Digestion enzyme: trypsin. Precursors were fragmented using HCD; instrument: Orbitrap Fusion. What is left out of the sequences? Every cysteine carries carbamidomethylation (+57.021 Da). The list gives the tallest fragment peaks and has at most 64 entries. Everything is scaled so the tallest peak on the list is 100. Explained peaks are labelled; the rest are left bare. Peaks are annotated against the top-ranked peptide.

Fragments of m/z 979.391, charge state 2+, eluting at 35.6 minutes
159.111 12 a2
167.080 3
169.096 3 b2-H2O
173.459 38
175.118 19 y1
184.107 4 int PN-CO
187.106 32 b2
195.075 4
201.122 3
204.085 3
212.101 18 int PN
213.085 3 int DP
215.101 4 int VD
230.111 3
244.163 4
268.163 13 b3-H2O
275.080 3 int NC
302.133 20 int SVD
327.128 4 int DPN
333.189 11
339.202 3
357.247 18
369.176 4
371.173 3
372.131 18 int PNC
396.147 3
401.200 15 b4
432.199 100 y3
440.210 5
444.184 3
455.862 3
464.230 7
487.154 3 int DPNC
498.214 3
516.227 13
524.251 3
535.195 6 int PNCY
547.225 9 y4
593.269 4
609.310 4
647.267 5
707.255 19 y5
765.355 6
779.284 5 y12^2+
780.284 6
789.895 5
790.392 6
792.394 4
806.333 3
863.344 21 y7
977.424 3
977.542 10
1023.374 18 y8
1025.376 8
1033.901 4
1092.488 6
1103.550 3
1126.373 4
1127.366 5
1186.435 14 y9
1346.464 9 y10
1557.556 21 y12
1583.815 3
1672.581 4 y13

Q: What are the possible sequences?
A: VSVDPNCYCGVCDPCR
Posterior probability: 99%

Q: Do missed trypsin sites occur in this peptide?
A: The peptide contains none.